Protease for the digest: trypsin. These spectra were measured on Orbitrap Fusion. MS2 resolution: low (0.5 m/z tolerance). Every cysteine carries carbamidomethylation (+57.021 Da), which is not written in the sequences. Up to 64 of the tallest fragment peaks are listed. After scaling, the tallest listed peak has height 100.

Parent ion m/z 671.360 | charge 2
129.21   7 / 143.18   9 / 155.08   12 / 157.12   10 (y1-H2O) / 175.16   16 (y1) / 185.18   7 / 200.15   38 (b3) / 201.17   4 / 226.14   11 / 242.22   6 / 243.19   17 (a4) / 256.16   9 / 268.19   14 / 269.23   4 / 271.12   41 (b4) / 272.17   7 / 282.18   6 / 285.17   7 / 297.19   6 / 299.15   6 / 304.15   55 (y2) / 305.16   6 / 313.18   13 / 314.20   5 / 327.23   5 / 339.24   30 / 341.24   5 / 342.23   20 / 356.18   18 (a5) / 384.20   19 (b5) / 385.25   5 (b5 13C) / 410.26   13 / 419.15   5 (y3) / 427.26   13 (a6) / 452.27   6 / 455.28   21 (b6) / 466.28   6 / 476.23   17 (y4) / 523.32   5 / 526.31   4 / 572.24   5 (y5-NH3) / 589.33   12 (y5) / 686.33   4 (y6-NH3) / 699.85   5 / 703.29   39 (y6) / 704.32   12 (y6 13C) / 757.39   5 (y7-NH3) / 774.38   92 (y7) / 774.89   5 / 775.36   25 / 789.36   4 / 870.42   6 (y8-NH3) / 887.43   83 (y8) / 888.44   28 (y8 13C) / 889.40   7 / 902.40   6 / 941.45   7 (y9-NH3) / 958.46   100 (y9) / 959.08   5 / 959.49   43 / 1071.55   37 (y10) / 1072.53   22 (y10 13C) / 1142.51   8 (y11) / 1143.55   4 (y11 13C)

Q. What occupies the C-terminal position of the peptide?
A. Arginine, symbol R.

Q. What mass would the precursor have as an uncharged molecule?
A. The value is 1340.705 Da, the product of (m/z − 1.00728) and 2.

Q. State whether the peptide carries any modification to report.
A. Nope.

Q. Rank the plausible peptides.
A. GAAALALANLGDER
Estimated confidence: 0.99
Also possible: n/a

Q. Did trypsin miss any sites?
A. The peptide contains none.

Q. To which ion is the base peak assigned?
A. The ion y9 accounts for m/z 958.46: the last 9 residues (ALANLGDER), charge 1+.

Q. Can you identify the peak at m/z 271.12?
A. m/z 271.12 is assigned as b4, that is, the first 4 residues (GAAA), charge 1+.